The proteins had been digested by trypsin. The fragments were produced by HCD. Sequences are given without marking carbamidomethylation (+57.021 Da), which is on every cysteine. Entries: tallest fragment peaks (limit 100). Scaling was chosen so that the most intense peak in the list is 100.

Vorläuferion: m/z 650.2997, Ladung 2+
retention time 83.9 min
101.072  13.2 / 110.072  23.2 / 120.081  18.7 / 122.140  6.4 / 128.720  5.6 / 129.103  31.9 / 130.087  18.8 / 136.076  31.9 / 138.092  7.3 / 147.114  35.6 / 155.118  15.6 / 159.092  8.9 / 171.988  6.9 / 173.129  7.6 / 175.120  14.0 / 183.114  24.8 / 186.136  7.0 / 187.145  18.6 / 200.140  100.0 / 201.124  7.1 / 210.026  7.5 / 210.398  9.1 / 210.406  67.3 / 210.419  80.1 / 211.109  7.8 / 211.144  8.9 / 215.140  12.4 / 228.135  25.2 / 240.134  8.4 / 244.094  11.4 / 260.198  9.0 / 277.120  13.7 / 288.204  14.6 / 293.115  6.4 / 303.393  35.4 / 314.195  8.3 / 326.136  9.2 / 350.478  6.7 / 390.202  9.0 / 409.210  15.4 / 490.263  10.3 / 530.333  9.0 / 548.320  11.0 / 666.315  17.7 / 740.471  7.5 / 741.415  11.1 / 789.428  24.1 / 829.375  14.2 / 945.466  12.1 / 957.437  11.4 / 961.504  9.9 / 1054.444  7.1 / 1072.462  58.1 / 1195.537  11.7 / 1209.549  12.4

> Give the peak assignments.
[(101.07, "imm. Q"), (120.08, "imm. F"), (129.10, "y1-H2O"), (130.09, "y1-NH3"), (136.08, "imm. Y"), (147.11, "y1"), (200.14, "a2"), (211.11, "b2-NH3"), (228.14, "b2"), (326.14, "b3-NH3"), (409.21, "y3"), (666.32, "y5"), (829.38, "y6"), (957.44, "y7"), (1054.44, "y8-H2O"), (1072.46, "y8")]

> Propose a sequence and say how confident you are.
NLDQYEQFDK
Confidence: 99%
Lower-ranked matches: none